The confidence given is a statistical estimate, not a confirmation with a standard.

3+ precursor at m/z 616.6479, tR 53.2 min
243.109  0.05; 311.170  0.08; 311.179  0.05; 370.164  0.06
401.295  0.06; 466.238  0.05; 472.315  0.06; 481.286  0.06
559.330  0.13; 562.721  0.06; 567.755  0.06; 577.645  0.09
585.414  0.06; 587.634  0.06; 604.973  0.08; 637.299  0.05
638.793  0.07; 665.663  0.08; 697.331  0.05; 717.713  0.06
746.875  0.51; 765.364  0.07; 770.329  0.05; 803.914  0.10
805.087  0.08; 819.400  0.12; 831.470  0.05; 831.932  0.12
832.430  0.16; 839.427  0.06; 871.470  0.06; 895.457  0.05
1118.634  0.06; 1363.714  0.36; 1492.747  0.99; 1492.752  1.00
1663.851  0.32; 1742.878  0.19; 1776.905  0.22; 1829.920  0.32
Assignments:
585.41 y5
831.47 y7
559.33 y10++
1363.71 y12
1492.75 y13
746.88 y13++
831.93 y15++
1776.91 y16
243.11 b3
832.43 y15++ isotope
Potential peptides: {"ANGLEDMSAKDMLALIR": "99%"}
Modifications: none
Elemental formula: C77H134N22O26S2
Precursor mass error: -3.4 ppm
Explained intensity: 43%
Bond coverage: 8 of 16
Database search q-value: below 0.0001
Source protein: Fe-S cluster assembly ATPase SufC (sufC, A0A3M7TCE6)
Species: Chryseobacterium nematophagum
Observed mass: 1846.922 Da
Stretches of unproven order: D6-M7, S8-K10, D11-M12, L13-R17

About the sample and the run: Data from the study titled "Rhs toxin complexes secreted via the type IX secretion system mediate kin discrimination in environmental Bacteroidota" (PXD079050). Taxonomy: Chryseobacterium nematophagum. Conditions of this sample: material: culture supernatant (secreted proteins); time: overnight culture; extract: TCA precipitation. Digestion enzyme: trypsin. Spectrometer: timsTOF HT.